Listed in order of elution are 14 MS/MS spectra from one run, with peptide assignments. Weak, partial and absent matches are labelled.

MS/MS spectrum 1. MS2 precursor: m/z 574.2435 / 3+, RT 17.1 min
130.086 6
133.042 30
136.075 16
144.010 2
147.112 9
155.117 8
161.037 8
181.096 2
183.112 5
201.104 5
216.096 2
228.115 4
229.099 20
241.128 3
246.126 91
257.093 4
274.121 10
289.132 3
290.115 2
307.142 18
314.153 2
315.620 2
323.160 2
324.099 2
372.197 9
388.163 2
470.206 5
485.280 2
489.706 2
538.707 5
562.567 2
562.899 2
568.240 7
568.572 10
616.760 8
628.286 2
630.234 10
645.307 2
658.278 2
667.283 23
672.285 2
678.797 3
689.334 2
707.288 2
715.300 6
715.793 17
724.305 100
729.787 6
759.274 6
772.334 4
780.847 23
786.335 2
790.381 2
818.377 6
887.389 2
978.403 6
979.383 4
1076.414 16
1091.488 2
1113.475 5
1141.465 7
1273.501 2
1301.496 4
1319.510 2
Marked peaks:
147.112,y1+
307.142,y2+
470.206,y3+
630.234,y4+
315.620,y4++
759.274,y5+
1076.414,y8+
538.707,y8++
616.760,y9++
667.283,y10++
724.305,y11++
780.847,y12++
274.121,b2+
388.163,b3+
645.307,b5+
323.160,b5++
1091.488,b9+
130.086,y1-NH3+
289.132,y2-H2O+
290.115,y2-NH3+
658.278,y10-H2O++
715.300,y11-H2O++
715.793,y11-NH3++
772.334,y12-NH3++
628.286,b5-NH3+
314.153,b5-H2O++
133.042,a1+
246.126,a2+
568.240,precursor-H2O+++
568.572,precursor-NH3+++
216.096,int(NT)
324.099,int(C(cam)Y)
372.197,int(NTR)
485.280,int(LNTR)
136.075,immonium Y
Candidate: C(cam)LNTRPGYEC(cam)YC(cam)K (0.99)

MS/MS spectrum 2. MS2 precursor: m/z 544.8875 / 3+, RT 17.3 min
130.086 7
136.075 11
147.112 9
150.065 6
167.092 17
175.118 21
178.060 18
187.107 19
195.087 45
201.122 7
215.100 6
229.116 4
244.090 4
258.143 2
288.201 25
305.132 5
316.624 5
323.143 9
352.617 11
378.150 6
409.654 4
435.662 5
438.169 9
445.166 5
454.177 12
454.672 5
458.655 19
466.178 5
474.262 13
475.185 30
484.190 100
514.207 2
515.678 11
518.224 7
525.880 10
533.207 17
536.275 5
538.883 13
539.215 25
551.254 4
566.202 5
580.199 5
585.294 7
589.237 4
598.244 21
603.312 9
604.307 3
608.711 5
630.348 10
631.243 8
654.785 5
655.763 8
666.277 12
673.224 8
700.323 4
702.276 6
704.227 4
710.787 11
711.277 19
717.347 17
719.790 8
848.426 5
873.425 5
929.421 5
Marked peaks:
175.118,y1+
288.201,y2+
474.262,y4+
603.312,y5+
717.347,y6+
929.421,y8+
598.244,y10++
655.763,y11++
719.790,y12++
525.880,y13+++
195.087,b2+
323.143,b3+
438.169,b4+
551.254,b5+
704.227,b6+
352.617,b6++
458.655,b8++
515.678,b9++
580.199,b10++
608.711,b11++
673.224,b12++
585.294,y5-H2O+
700.323,y6-NH3+
589.237,y10-H2O++
710.787,y12-H2O++
711.277,y12-NH3++
305.132,b3-H2O+
167.092,a2+
538.883,precursor-H2O+++
539.215,precursor-NH3+++
201.122,int(DL-CO)
229.116,int(DL)
244.090,int(QD)
Candidate: GHQDLDPDNEGELR + a calcium ion in place of two protons (+37.947 Da) (site open) (0.90)

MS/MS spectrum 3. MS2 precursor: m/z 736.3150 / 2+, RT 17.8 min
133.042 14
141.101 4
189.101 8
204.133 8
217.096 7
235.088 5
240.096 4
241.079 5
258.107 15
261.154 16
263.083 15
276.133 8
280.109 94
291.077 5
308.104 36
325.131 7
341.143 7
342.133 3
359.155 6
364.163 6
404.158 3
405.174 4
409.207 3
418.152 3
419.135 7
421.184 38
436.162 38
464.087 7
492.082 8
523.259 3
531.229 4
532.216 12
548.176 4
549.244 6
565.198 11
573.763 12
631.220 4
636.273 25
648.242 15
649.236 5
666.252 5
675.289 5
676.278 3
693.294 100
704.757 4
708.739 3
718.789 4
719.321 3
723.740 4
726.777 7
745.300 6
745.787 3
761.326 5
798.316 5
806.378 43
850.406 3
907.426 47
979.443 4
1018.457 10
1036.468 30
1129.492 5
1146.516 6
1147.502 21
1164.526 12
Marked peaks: no ion series assigned
Candidate: none found

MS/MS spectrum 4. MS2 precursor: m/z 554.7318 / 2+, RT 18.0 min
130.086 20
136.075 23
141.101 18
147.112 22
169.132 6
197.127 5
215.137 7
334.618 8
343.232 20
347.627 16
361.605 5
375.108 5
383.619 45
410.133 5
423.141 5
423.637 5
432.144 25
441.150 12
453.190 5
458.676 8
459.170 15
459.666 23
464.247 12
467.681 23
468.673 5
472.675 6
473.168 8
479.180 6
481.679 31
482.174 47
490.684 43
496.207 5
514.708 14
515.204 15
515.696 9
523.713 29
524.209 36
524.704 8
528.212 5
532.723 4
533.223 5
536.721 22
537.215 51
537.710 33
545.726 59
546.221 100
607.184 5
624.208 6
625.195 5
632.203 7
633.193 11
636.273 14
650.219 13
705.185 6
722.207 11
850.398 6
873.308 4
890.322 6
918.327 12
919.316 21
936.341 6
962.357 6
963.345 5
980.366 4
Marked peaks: no ion series assigned
Candidate: no reliable match

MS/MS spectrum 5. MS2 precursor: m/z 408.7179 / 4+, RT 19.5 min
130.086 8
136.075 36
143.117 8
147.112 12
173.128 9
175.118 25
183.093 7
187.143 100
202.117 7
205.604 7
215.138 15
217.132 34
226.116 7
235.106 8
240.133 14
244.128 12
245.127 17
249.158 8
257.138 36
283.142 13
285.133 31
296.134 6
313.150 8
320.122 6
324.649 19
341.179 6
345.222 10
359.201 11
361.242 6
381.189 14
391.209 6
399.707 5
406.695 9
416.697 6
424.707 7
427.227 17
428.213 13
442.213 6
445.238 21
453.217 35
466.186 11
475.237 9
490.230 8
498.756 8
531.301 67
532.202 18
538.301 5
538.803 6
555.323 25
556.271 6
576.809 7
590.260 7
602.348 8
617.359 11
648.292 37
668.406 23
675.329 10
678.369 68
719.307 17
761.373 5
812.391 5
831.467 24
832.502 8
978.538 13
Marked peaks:
147.112,y1+
361.242,y3+
555.323,y5+
668.406,y6+
831.467,y7+
978.538,y8+
538.301,y9++
359.201,y9+++
244.128,b2+
341.179,b3+
428.213,b4+
556.271,b5+
130.086,y1-NH3+
226.116,b2-H2O+
205.604,b4-H2O++
296.134,int(GHT)
313.150,int(PSQ)
136.075,immonium Y
538.803,y9++ isotope
Candidate: KDPSQPFYLGHTIK as its M+1 isotope (0.99)

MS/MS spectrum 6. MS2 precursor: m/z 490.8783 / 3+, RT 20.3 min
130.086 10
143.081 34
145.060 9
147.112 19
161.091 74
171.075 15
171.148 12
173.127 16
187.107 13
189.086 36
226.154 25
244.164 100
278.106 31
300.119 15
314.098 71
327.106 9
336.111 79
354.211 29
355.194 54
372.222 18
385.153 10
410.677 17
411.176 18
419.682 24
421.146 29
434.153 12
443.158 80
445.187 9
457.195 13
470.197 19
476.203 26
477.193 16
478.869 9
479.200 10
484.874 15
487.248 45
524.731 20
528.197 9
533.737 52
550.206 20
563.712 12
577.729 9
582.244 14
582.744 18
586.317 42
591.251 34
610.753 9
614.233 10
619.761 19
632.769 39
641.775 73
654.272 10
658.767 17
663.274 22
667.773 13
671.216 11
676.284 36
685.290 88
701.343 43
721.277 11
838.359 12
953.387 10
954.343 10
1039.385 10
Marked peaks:
147.112,y1+
244.164,y2+
372.222,y3+
487.248,y4+
586.317,y5+
838.359,y7+
419.682,y7++
953.387,y8+
477.193,y8++
533.737,y9++
591.251,y10++
641.775,y11++
685.290,y12++
457.195,y12+++
189.086,b2+
130.086,y1-NH3+
226.154,y2-H2O+
354.211,y3-H2O+
355.194,y3-NH3+
721.277,y6-H2O+
410.677,y7-H2O++
524.731,y9-H2O++
582.244,y10-H2O++
632.769,y11-H2O++
676.284,y12-H2O++
171.075,b2-H2O+
161.091,a2+
484.874,precursor-H2O+++
445.187,int(TDLD)
582.744,y10-H2O++ isotope
Candidate: TSTDLDVDVDQPK plus a calcium ion in place of two protons (+37.947 Da), site not determined (0.90)

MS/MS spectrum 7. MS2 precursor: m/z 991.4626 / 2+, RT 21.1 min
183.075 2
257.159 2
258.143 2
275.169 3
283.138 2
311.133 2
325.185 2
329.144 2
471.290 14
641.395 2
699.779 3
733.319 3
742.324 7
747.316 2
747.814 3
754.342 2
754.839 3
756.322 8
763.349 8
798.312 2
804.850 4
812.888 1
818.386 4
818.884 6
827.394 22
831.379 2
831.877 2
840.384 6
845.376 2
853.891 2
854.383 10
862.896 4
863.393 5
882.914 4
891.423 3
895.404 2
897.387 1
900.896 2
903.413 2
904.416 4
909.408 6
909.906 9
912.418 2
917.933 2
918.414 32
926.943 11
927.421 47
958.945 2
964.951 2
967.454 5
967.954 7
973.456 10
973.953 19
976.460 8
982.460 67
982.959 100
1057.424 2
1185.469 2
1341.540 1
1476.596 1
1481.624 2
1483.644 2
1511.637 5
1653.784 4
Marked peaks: no ion series assigned
Candidate: unidentified

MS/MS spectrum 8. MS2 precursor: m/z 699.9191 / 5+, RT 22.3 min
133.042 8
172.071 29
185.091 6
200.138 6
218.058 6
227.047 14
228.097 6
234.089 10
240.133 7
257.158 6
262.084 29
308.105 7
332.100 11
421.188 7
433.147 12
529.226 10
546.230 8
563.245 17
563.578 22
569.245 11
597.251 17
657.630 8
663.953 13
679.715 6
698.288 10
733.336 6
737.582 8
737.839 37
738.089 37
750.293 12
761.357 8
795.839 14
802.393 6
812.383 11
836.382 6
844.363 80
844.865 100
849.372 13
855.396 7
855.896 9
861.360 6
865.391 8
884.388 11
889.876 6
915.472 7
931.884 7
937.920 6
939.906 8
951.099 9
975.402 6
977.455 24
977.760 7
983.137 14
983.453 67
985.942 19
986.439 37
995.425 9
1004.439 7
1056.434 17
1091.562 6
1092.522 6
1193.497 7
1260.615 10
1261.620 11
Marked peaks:
529.226,y4+
1092.522,y9+
939.906,y16++
802.393,b7+
915.472,b8+
995.425,y17-NH3++
133.042,immonium C(cam)
Candidate: GKKEEETIVC(cam)N(deam)TVQNEDGFSHYSLTVHGC(cam)R (0.30) / GKKEEETIVC(cam)NTVQ(deam)NEDGFSHYSLTVHGC(cam)R (0.20) / GKKEEETIVC(cam)NTVQN(deam)EDGFSHYSLTVHGC(cam)R (0.05)

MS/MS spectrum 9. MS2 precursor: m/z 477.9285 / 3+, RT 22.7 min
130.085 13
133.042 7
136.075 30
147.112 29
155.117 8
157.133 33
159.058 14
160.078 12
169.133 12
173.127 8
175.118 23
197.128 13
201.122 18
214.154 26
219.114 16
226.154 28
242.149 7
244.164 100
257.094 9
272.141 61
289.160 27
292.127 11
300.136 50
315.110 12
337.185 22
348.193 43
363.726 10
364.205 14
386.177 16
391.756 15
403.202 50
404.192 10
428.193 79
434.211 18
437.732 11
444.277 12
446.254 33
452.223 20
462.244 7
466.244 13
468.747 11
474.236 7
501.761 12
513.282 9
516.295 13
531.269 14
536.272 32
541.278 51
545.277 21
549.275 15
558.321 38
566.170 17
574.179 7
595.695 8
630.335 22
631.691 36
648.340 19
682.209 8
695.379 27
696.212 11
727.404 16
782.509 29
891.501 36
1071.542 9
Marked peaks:
147.112,y1+
244.164,y2+
558.321,y6+
695.379,y7+
348.193,y7++
891.501,y9+
446.254,y9++
300.136,b2+
428.193,b3+
541.278,b4+
437.732,b7++
466.244,b8++
501.761,b9++
545.277,b10++
130.085,y1-NH3+
226.154,y2-H2O+
242.149,y5-H2O++
1071.542,b10-H2O+
536.272,b10-H2O++
272.141,a2+
513.282,a4+
169.133,int(PV-CO)
197.128,int(PV)
462.244,int(PVHGA)
549.275,int(PVHGAS)
133.042,immonium C(cam)
Candidate: (+26)-LC(cam)QIPVHGASVPK (0.85)

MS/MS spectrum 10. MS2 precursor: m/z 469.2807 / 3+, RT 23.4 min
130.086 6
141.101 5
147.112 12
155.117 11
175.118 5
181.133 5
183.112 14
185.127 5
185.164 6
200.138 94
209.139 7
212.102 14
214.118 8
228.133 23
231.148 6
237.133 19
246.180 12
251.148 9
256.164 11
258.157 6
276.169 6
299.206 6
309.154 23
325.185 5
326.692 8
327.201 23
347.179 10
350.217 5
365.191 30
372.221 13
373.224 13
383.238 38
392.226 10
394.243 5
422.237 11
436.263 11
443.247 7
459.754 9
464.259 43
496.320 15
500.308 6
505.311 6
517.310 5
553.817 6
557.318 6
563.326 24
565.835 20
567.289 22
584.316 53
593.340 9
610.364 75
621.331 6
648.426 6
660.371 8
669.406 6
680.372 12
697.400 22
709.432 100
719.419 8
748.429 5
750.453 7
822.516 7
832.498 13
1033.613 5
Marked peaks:
147.112,y1+
246.180,y2+
383.238,y3+
496.320,y4+
610.364,y5+
709.432,y6+
822.516,y7+
1033.613,y9+
517.310,y9++
565.835,y10++
276.169,b2+
373.224,b3+
584.316,b5+
697.400,b6+
130.086,y1-NH3+
593.340,y5-NH3+
557.318,y10-NH3++
258.157,b2-H2O+
567.289,b5-NH3+
680.372,b6-NH3+
669.406,a6+
200.138,int(NI-CO)
209.139,int(HV-CO)
212.102,int(PN)
214.118,int(VN)
228.133,int(NI)
237.133,int(HV)
251.148,int(IH)
309.154,int(PPN)
325.185,int(PNI)
327.201,int(NIV)
350.217,int(IHV)
365.191,int(NIH)
422.237,int(PPNI)
464.259,int(VNIH)
Candidate: KFPPNIVNIHVK (0.99)

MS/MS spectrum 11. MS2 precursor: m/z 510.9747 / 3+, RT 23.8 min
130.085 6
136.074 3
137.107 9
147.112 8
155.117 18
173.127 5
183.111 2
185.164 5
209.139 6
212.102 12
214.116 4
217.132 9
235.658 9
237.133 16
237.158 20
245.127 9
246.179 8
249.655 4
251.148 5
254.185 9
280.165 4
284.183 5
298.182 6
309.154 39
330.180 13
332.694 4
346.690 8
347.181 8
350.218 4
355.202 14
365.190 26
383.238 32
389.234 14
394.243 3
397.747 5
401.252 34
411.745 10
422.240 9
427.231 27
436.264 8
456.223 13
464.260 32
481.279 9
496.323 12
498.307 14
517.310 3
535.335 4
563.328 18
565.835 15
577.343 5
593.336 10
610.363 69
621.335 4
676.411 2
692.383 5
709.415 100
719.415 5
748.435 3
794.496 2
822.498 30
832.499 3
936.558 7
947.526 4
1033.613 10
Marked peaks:
147.112,y1+
246.179,y2+
383.238,y3+
496.323,y4+
610.363,y5+
936.558,y8+
1033.613,y9+
517.310,y9++
565.835,y10++
254.185,b2+
401.252,b3+
498.307,b4+
249.655,b4++
298.182,b5++
355.202,b6++
411.745,b7++
130.085,y1-NH3+
593.336,y5-NH3+
237.158,b2-NH3+
481.279,b4-NH3+
577.343,b5-H2O+
346.690,b6-NH3++
209.139,int(HV-CO)
212.102,int(PN)
214.116,int(VN)
217.132,int(FP-CO)
237.133,int(HV)
245.127,int(FP)
251.148,int(IH)
309.154,int(PPN)
350.218,int(IHV)
365.190,int(NIH)
422.240,int(PPNI)
456.223,int(FPPN)
464.260,int(VNIH)
Candidate: (+26)-VKFPPNIVNIHVK (0.90)

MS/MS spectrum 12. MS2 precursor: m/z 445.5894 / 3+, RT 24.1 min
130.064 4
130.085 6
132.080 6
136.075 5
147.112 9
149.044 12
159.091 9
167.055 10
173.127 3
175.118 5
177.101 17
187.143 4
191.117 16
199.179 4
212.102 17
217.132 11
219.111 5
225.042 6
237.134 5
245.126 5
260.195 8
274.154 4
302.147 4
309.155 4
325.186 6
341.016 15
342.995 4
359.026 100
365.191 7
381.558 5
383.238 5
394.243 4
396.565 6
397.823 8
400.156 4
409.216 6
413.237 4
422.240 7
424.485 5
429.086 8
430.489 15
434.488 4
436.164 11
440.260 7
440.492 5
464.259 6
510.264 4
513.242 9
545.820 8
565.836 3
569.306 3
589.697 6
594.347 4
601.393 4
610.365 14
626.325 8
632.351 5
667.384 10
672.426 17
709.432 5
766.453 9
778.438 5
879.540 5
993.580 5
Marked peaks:
147.112,y1+
440.260,y3+
667.384,y5+
766.453,y6+
879.540,y7+
993.580,y8+
545.820,y9++
594.347,y10++
396.565,y10+++
245.126,b2+
569.306,b5+
130.085,y1-NH3+
217.132,a2+
Candidate: FPPNIVNIH(cam)VK (0.60)

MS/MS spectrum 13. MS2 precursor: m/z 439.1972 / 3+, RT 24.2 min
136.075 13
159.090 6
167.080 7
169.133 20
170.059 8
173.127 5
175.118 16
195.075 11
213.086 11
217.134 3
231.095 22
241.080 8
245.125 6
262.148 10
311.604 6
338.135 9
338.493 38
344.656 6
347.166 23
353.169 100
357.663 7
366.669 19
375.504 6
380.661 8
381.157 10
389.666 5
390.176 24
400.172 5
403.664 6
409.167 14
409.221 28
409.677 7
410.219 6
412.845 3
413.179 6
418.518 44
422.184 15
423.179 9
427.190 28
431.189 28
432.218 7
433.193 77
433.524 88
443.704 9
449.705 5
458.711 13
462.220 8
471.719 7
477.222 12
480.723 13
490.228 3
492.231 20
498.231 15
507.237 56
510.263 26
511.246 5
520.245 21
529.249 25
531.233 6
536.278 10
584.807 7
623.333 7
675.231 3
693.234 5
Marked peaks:
175.118,y1+
262.148,y2+
409.221,y3+
510.263,y4+
431.189,y7++
480.723,y8++
529.249,y9++
353.169,y9+++
693.234,b6+
245.125,y2-NH3+
422.184,y7-H2O++
471.719,y8-H2O++
520.245,y9-H2O++
241.080,b2-H2O+
338.135,b3-H2O+
675.231,b6-H2O+
231.095,a2+
433.193,precursor-H2O+++
433.524,precursor-NH3+++
Candidate: EEPVEALTFSR and a calcium ion in place of two protons (+37.947 Da), position not fixed by the fragments (0.90)

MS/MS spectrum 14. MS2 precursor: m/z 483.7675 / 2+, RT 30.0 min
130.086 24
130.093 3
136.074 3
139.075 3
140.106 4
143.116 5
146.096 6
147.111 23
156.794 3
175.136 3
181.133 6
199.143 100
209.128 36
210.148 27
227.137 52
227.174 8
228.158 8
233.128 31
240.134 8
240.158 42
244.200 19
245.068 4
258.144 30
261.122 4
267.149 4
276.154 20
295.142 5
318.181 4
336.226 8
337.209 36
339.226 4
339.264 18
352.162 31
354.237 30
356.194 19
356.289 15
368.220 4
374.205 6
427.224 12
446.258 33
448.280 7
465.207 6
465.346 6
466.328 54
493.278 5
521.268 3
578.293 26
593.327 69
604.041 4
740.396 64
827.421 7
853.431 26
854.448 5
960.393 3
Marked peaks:
147.111,y1+
276.154,y2+
446.258,y4+
593.327,y5+
740.396,y6+
827.421,y7+
140.106,b1+
227.137,b2+
374.205,b3+
521.268,b4+
578.293,b5+
130.086,y1-NH3+
258.144,y2-H2O+
209.128,b2-H2O+
356.194,b3-H2O+
199.143,a2+
493.278,a4+
267.149,int(FF-CO)
295.142,int(FF)
318.181,int(FGL)
352.162,int(FFG)
Candidate: (+26)-LSFFGLEK (0.90)

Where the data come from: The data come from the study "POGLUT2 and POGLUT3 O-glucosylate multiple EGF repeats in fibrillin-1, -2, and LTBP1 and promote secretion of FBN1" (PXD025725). Derived from Homo sapiens. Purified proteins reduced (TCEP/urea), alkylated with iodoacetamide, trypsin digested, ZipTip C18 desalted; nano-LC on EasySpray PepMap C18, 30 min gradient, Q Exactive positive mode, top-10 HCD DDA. Sample conditions: strain: HEK293T; material: recombinant protein purified from conditioned medium; genotype: wild type; protein: LTBP1. Protein digestion was performed with trypsin. The fragmentation method was HCD, and the measurements were made on Q Exactive.